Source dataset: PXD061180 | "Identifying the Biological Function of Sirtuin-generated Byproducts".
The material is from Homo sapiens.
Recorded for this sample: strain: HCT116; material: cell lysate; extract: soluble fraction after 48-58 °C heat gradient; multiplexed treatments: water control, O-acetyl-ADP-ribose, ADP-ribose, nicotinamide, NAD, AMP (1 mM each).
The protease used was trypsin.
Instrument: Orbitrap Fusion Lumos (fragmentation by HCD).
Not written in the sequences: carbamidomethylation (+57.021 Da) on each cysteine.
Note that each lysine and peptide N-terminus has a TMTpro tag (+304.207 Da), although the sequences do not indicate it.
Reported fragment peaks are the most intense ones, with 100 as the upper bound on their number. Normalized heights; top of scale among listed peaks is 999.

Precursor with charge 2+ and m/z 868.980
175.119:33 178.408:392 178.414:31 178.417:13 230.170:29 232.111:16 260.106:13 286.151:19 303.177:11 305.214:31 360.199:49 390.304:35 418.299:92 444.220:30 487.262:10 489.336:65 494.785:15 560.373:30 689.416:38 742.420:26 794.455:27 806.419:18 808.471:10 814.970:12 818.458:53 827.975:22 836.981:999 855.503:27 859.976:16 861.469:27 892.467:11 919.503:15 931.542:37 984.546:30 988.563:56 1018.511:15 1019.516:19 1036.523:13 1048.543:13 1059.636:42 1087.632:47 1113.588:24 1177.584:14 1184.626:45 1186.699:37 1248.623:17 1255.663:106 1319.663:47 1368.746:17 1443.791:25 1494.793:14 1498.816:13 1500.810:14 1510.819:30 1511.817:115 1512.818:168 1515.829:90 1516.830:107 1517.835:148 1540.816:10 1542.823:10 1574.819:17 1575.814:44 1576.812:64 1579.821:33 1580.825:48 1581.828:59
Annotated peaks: y(1) at 175.119, y(2) at 303.177, y(7) at 806.419, y(8) at 919.503, y(9) at 1048.543, y(10) at 1177.584, y(11) at 1248.623, y(12) at 1319.663, b(1) at 418.299, b(2) at 489.336, b(3) at 560.373, b(4) at 689.416, b(5) at 818.458, b(6) at 931.542, b(7) at 988.563, b(8) at 1087.632, b(9) at 1186.699, y(2)-NH3 at 286.151, y(4)-CH4SO at 487.262, y(7)-CH4SO at 742.420, y(8)-CH4SO at 855.503, y(9)-CH4SO at 984.546, y(10)-CH4SO at 1113.588, y(11)-CH4SO at 1184.626, y(12)-CH4SO at 1255.663, a(1) at 390.304, a(8) at 1059.636, precursor-CH4SO^2+ at 836.981, precursor-H2O^2+ at 859.976, whole tag at 305.214
Likeliest peptide: LAAEELGVVTM(ox)QR
Match probability: 99%
Molecular formula: C68[13C]7H130N18[15N]2O24S
Theoretical neutral mass: 1735.9463 Da
Bonds covered: 11 of 12
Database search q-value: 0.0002
Protein match: VWFA and cache domain-containing protein 1 (CACHD1, Q5VU97)
Residues: 55-67
Protein's organism: Homo sapiens
Neutral mass: 1735.945 Da
Order taken from the database: T10-M11